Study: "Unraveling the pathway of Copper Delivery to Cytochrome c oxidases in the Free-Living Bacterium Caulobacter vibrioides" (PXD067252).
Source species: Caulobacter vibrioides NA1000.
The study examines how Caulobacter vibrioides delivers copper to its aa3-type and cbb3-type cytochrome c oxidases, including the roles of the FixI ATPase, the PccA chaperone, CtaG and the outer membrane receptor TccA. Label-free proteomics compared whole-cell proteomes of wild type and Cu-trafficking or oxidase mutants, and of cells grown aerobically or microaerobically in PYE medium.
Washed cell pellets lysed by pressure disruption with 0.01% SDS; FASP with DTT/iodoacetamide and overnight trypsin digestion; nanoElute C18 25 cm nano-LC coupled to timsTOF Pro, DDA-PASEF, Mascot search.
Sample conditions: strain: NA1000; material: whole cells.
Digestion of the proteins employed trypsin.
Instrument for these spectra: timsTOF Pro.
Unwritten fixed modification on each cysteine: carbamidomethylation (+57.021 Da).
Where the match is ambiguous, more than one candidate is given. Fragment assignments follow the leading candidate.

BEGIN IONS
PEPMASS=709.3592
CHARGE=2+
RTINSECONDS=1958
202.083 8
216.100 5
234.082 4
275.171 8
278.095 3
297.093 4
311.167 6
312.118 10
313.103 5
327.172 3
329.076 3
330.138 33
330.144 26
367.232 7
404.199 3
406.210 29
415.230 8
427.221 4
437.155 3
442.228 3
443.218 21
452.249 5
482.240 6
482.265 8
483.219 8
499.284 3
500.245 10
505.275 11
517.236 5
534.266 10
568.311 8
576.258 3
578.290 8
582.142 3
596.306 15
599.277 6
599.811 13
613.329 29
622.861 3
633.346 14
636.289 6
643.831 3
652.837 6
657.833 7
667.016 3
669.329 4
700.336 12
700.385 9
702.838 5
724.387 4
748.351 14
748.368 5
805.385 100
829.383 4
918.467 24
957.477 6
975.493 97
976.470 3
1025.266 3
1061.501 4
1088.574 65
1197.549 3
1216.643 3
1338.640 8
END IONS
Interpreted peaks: 202.083: b2, 275.171: y3, 330.144: b3, 406.210: y4, 415.230: a4, 443.218: b4, 482.240: b5-18, 483.219: b5-17, 500.245: b5, 517.236: y5-17, 534.266: y5, 596.306: b6-17, 599.811: y12-18^2, 613.329: b6, 633.346: y6, 643.831: y13-17^2, 748.368: y7, 805.385: y8, 918.467: y9, 957.477: y10-18, 975.493: y10, 1088.574: y11, 1197.549: b12-17, 1216.643: y12
Match: NSQLGLGDVQMAGK 0.99
Modifications: none
Bonds covered: 10 of 13
Species: Caulobacter vibrioides
Measured neutral mass: 1416.704 Da
Residues the ladder does not order: N1-S2, A12-K14